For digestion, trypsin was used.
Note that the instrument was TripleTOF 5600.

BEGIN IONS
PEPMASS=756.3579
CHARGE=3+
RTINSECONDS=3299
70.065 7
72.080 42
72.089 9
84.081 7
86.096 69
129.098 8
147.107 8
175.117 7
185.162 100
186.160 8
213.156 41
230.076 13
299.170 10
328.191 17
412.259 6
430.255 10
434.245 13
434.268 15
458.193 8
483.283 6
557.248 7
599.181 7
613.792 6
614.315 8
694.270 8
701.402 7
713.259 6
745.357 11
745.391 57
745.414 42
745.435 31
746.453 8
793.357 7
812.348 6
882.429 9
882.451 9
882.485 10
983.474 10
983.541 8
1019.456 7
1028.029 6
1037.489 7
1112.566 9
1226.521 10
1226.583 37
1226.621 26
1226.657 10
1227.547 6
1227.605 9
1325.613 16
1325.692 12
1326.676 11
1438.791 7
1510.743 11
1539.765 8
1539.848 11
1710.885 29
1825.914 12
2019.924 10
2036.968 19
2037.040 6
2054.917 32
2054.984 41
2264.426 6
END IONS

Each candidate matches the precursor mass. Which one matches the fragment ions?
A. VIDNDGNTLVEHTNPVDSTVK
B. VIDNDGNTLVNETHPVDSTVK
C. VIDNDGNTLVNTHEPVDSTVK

Best fit: B
Count of matched b and y ions: 13 for A, 16 for B and 14 for C.

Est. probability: 99%
Interpreted peaks:
434.27 → y4
745.41 → y7
882.45 → y8
983.54 → y9
1112.57 → y10
1226.58 → y11
613.79 → y11^2
1325.69 → y12
1438.79 → y13
1539.77 → y14
1710.89 → y16
1825.91 → y17
2054.98 → y19
1028.03 → y19^2
213.16 → b2
328.19 → b3
557.25 → b5
2036.97 → y19-H2O
1019.46 → y19-NH3^2
812.35 → b8-NH3
185.16 → a2
230.08 → internal DN
458.19 → internal IDND
70.07 → imm(P)
72.08 → imm(V)
84.08 → imm(K-NH3)
86.10 → imm(L/I)
1326.68 → y12 iso1